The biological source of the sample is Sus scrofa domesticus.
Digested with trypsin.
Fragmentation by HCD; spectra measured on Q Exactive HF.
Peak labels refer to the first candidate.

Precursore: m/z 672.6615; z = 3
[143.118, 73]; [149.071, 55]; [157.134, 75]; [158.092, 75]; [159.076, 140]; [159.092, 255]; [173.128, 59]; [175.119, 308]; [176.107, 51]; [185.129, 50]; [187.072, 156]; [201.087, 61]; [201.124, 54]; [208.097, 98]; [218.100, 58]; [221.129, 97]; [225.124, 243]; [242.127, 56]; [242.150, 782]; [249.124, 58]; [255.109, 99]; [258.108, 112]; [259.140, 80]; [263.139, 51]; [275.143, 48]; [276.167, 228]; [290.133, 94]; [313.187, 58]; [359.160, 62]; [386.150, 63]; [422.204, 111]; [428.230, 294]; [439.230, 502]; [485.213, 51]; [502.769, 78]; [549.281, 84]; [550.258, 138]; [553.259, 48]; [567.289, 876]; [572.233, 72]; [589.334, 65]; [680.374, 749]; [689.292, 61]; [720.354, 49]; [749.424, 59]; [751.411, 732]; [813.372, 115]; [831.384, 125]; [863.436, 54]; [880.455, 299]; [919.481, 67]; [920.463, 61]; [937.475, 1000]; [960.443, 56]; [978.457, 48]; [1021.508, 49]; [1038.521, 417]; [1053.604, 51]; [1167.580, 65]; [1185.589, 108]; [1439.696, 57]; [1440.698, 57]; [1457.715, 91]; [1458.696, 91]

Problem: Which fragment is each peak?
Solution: 937.475 y8, 567.289 y4, 242.150 b2, 680.374 y5, 751.411 y6, 439.230 y3, 1038.521 y9, 175.119 y1, 880.455 y7, 428.230 b3, 159.092 immonium W, 225.124 b2-NH3, 276.167 y2, 187.072 int(GE), 159.076 int(GT), 550.258 y4-NH3, 831.384 b8, 813.372 b8-H2O, 258.108 int(GEA), 422.204 y3-NH3, 1185.589 y10, 221.129 int(TF-CO), 1457.715 y14, 549.281 y4-H2O, 259.140 y2-NH3, 157.134 int(AL-CO), 158.092 y1-NH3, 1167.580 y10-H2O, 359.160 int(TGEA), 201.087 int(EA), 313.187 int(ALQ), 249.124 int(TF), 1440.698 y14-H2O iso1, 1439.696 y14-H2O, 960.443 b9-H2O, 185.129 int(AL), 720.354 y14-H2O++, 978.457 b9, 275.143 y4-H2O++

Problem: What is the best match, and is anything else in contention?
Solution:
1. LQWMGGGTFTGEALQYTR - 0.99

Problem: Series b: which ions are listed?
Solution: b2, b3, b8 and b9.

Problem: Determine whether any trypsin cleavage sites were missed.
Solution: No.